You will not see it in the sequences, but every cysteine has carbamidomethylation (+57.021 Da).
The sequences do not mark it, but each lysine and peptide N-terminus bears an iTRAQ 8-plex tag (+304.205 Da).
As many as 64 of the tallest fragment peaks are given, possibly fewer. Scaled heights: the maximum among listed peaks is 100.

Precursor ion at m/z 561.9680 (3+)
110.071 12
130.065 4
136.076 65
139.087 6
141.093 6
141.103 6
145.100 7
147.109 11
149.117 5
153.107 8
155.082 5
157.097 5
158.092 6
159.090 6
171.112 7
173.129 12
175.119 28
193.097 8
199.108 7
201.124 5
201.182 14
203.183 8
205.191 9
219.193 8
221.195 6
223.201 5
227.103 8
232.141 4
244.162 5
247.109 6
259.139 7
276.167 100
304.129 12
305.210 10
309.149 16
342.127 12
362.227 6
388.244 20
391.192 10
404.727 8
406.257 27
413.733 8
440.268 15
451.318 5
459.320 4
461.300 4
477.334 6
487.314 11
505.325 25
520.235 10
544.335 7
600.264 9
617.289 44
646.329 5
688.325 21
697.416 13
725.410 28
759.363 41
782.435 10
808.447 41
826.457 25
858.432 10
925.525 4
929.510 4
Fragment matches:
y2: 276.17
imm. Y: 136.08
y5: 617.29
y7: 759.36
b5-H2O: 808.45
y1: 175.12
b4: 725.41
b1: 406.26
b2: 505.33
b5: 826.46
y6: 688.33
y5(2+): 309.15
a4: 697.42
internal-PED: 342.13
internal-TV-CO: 173.13
b2-H2O: 487.31
intact tag: 305.21
y3: 391.19
y4: 520.24
y8: 858.43
y5-NH3: 600.26
internal-PE: 227.10
internal-PE-CO: 199.11
y2-NH3: 259.14
b3-H2O: 544.34
internal-VA: 171.11
y1-NH3: 158.09
a2: 477.33
internal-VG: 157.10
internal-TV: 201.12
b6: 925.53
Candidate: TVGYTVAAPEDTR - very high, 99%
Modifications: only the fixed ones; Chemical formula: C66[13C]7H118N19[15N]O25; Calculated mass: 1682.8782 Da; Explained intensity: 71%; Cleavages seen: 11 of 12; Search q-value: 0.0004; From protein: Phosphomannomutase (PMM2, A0A452FM48); Position in protein: 226-238; Organism: Capra hircus

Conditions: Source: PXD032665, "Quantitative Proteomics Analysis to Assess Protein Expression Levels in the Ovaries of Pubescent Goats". The sample is from Capra hircus. The study compares ovarian protein abundance between prepubertal and pubertal goats of an indigenous breed to find proteins linked to puberty onset. Left ovaries from three prepubertal and three pubertal goats were labelled with iTRAQ, pooled and analysed together by LC-MS/MS. Sample conditions: strain: Anhui white goat; material: ovary; itraq mix: prepubertal and pubertal ovaries. The proteins were cleaved with trypsin. MS/MS acquired on Q Exactive HF.